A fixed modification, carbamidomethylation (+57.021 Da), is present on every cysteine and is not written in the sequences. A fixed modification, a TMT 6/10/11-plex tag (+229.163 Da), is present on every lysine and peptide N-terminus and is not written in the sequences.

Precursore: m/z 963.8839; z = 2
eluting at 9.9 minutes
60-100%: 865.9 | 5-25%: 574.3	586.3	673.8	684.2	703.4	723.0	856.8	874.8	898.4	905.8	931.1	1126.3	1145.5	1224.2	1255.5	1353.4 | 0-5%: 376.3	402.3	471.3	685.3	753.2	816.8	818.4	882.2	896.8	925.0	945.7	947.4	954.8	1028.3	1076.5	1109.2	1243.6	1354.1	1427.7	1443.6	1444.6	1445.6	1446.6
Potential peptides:
- GDS(ph)DS(ph)EEDEPTK, probability 99%
PTMs: phosphorylation on S3 and phosphorylation on S5 | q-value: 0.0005 | Protein match: Proline-rich protein PRCC (PRCC, Q92733) | Observed mass: 1925.753 Da
Annotation:
376.3  y1
402.3  b2
471.3  b3-H3PO4
574.3  y3
586.3  b4-H3PO4
684.2  b4
703.4  y4
753.2  b5-H3PO4
818.4  y5
882.2  b6-H3PO4
947.4  y6
954.8  prec-H2O 2+
1076.5  y7
1126.3  b8-H3PO4
1145.5  y8-H3PO4
1224.2  b8
1243.6  y8
1255.5  b9-H3PO4
1353.4  b9
1427.7  y10-H3PO4

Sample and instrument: In terms of species, the sample is from Homo sapiens. Sample details: strain: HEK293T; material: cells; extract: phosphopeptide enrichment (Fe-NTA); fraction: 2. Proteins were subjected to digestion with trypsin. Instrument: Orbitrap Fusion Lumos (fragmentation by CID). Fragment m/z values are accurate only to about 0.5.